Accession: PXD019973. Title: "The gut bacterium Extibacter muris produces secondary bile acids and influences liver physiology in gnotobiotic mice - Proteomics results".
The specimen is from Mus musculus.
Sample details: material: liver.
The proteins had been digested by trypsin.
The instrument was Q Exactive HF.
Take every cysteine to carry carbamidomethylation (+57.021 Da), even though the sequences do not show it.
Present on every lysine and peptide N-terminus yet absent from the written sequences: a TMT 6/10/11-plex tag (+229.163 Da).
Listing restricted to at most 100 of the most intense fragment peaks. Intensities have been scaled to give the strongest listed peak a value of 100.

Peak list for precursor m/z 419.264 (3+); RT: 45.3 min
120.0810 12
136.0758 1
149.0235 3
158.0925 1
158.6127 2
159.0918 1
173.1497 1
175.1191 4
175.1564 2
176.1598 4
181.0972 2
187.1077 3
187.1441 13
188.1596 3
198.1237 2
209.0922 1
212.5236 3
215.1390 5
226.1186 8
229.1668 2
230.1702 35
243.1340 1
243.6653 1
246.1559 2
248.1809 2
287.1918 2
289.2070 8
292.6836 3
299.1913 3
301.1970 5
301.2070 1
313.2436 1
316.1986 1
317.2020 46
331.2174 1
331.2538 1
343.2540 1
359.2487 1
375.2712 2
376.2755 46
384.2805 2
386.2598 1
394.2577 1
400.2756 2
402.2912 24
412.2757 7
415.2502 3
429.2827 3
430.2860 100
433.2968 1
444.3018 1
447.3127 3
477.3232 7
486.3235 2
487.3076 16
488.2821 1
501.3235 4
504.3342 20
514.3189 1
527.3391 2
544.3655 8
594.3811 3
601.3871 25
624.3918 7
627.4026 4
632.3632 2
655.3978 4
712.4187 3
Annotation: y1 +K = 376.2755, y2 +Q = 504.3342, y3 +P = 601.3871, y3^2 = 301.1970, b1 +S = 317.2020, b2 +L = 430.2860, b3 +P = 527.3391, b4 +Q = 655.3978, y1-NH3 = 359.2487, y2-H2O = 486.3235, y2-NH3 = 487.3076, y3-NH3^2 = 292.6836, y4-NH3 = 712.4187, b2-H2O = 412.2757, a1 = 289.2070, a2 = 402.2912, a4 = 627.4026, int(PQ-CO) = 198.1237, int(PQ) = 226.1186, tag ion = 230.1702
Peptide: SLPQPQK
Conf.: 99%
Modifications: only the fixed ones
Chemical formula: C51[13C]8H100N12[15N]2O15
Theoretical neutral mass: 1254.7702 Da
Bonds covered: 6 of 6
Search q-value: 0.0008
Protein's organism: Mus musculus